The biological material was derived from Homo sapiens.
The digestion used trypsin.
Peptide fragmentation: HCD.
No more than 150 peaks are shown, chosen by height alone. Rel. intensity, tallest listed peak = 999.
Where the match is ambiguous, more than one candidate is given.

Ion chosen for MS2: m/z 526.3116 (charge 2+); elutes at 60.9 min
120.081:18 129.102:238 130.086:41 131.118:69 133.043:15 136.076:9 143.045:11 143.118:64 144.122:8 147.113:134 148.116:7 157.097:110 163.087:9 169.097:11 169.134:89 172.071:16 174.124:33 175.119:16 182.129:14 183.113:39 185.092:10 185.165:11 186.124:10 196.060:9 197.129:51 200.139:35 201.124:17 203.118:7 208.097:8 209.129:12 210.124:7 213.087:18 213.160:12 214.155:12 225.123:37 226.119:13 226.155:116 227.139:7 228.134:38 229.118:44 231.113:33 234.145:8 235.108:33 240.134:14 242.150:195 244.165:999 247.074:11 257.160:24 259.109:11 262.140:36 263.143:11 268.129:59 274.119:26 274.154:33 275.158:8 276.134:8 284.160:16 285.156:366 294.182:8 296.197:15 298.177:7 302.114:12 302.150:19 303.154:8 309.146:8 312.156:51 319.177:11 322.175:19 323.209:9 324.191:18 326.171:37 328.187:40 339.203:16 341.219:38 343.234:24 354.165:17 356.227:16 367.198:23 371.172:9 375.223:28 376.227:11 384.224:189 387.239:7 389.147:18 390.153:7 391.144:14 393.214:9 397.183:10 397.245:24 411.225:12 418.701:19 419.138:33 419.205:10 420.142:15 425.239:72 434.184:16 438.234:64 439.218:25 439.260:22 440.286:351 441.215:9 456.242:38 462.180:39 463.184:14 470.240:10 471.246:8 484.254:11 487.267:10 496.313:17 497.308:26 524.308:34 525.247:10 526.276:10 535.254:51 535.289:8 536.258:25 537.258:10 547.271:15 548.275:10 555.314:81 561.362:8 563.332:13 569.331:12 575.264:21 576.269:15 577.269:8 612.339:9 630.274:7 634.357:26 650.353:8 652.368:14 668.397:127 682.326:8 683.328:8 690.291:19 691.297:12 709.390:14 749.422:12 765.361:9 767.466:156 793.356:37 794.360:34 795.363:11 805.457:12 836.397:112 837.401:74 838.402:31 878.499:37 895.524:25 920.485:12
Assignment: (+43.01)-LQVLDPVPK
Posterior probability: 99%
Precursor error: +1.2 ppm
Share of listed intensity explained: 63%
Bonds covered: 8 of 8
Order not fixed by the main ion series: none
Annotated peaks: 129.102 = a1; 130.086 = y1-NH3; 147.113 = y1; 148.116 = y1 13C; 157.097 = b1; 169.134 = internal-PV-CO; 185.092 = internal-DP-CO; 185.165 = internal-VL-CO; 197.129 = internal-PV; 200.139 = internal-QV-CO; 201.124 = internal-LD-CO; 213.087 = internal-DP; 213.160 = internal-VL; 226.155 = y2-H2O; 227.139 = y2-NH3; 228.134 = internal-QV; 229.118 = internal-LD; 244.165 = y2; 257.160 = a2; 268.129 = b2-NH3; 285.156 = b2; 294.182 = internal-PVP; 312.156 = internal-DPV; 326.171 = internal-LDP; 328.187 = internal-VLD; 341.219 = internal-QVL; 343.234 = y3; 356.227 = a3; 367.198 = b3-NH3; 384.224 = b3; 425.239 = internal-VLDP; 439.260 = y8-H2O^2+; 440.286 = y4; 456.242 = internal-QVLD; 497.308 = b4; 555.314 = y5; 612.339 = b5; 668.397 = y6; 709.390 = b6; 767.466 = y7; 878.499 = y8-NH3; 895.524 = y8